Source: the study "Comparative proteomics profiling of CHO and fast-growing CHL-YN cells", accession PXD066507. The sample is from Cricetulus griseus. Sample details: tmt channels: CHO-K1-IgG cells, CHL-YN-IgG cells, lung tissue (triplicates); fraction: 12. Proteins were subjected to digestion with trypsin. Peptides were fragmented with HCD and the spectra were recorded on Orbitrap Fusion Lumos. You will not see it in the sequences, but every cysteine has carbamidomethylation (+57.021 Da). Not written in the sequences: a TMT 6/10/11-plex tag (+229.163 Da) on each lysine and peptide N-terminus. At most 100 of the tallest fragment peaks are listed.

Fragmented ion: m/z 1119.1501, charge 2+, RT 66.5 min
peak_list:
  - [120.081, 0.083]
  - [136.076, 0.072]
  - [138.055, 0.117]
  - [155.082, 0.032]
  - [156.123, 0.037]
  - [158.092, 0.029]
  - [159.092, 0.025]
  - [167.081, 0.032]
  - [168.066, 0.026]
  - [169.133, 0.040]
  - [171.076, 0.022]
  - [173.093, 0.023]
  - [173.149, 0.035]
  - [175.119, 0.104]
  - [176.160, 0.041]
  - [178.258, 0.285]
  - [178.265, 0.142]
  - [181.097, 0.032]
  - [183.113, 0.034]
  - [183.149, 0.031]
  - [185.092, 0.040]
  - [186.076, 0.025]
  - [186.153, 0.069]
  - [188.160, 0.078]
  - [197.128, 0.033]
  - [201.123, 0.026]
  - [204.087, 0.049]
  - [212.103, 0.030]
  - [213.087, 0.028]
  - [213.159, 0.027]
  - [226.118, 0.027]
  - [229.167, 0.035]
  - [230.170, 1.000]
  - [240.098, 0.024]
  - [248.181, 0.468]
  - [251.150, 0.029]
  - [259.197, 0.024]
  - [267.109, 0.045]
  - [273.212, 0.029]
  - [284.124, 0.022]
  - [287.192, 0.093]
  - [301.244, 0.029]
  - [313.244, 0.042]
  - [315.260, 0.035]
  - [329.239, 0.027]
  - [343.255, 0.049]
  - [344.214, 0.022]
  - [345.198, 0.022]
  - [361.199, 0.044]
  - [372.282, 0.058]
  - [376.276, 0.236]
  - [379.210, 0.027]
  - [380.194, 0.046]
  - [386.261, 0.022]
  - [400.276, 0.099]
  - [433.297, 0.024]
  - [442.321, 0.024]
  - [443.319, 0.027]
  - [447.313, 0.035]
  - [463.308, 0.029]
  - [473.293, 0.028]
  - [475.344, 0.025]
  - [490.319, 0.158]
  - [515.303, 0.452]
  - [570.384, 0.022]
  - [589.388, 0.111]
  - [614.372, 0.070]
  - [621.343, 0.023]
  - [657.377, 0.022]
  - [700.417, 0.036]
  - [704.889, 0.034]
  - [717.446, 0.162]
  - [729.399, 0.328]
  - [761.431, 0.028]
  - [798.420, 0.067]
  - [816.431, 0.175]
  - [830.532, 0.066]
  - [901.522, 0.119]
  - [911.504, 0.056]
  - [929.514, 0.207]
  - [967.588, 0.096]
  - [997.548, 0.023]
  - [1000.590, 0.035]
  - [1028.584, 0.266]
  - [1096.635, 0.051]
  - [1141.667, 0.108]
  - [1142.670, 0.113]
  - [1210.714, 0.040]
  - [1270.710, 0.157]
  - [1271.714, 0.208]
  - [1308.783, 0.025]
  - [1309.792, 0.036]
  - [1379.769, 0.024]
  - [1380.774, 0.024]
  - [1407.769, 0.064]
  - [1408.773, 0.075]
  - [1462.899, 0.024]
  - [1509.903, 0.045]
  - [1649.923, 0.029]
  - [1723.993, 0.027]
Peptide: GLDVDSLVIEHIQVNK (prob. 99%)
Modifications: only the fixed ones
Explained intensity: 61%
Precursor neutral mass: 2236.286 Da
Order not shown by the fragments: none
Annotation: 376.276 [y1]; 490.319 [y2]; 589.388 [y3]; 717.446 [y4]; 830.532 [y5]; 967.588 [y6]; 1096.635 [y7]; 1308.783 [y9]; 287.192 [b1]; 400.276 [b2]; 515.303 [b3]; 614.372 [b4]; 729.399 [b5]; 816.431 [b6]; 929.514 [b7]; 1028.584 [b8]; 1141.667 [b9]; 1270.710 [b10]; 1407.769 [b11]; 473.293 [y2-17]; 700.417 [y4-17]; 798.420 [b6-18]; 911.504 [b7-18]; 259.197 [a1]; 372.282 [a2]; 901.522 [a7]; 1000.590 [a8]; 1379.769 [a11]; 379.210 [int(HIQ)]; 380.194 [int(IEH)]; 230.170 [whole tag]; 1142.670 [b9+i]; 1271.714 [b10+i]; 1309.792 [y9+i]; 1380.774 [a11+i]; 1408.773 [b11+i]